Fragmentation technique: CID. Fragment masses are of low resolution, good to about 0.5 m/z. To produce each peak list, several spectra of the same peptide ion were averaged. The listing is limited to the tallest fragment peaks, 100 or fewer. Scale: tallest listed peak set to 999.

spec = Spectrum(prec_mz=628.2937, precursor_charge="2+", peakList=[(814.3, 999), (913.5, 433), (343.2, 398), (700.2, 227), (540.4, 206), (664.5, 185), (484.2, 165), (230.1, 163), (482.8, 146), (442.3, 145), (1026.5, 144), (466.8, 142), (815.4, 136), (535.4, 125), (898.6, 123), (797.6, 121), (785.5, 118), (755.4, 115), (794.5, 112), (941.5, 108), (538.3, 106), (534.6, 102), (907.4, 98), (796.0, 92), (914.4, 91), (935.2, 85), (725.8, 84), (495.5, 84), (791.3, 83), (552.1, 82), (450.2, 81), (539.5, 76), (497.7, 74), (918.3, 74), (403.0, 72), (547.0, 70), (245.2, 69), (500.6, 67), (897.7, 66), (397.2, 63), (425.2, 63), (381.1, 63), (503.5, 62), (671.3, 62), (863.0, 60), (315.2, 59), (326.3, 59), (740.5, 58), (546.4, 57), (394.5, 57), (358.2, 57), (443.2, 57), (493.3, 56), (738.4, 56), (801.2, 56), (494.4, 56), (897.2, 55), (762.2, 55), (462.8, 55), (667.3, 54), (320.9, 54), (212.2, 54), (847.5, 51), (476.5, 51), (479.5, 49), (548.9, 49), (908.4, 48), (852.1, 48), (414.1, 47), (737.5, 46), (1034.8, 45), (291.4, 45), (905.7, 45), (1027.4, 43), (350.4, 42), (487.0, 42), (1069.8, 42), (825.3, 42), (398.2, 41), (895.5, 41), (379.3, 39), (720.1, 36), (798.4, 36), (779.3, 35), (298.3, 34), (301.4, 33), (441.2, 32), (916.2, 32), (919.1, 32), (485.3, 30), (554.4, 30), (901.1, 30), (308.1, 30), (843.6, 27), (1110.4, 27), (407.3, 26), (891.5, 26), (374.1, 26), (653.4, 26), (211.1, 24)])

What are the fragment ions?
b2-H2O	212.2
b2	230.1
a3	315.2
b3	343.2
b4-NH3	425.2
b4	442.3
b4 isotope	443.2
y4	484.2
y4 isotope	485.3
b5-H2O	538.3
y6	700.2
b7-NH3	755.4
y7	814.3
y7 isotope	815.4
y8-H2O	895.5
a8	907.4
y8	913.5
y8 isotope	914.4
b8-NH3	918.3
b8	935.2
y9	1026.5
y9 isotope	1027.4

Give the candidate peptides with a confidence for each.
DNLVNSEYSSK
Conf.: 0.99

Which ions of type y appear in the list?
y4, y6, y7, y8 and y9.

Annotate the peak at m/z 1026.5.
The ion observed at m/z 1026.5 is y9. It represents the last 9 residues (LVNSEYSSK), charge 1+.

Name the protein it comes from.
Inositol-1,4,5-trisphosphate 5-phosphatase 2 (syj2, Q9USQ6), residues 145 to 155.

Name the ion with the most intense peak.
m/z 814.3 is labelled y7, which refers to the last 7 residues (NSEYSSK), charge 1+.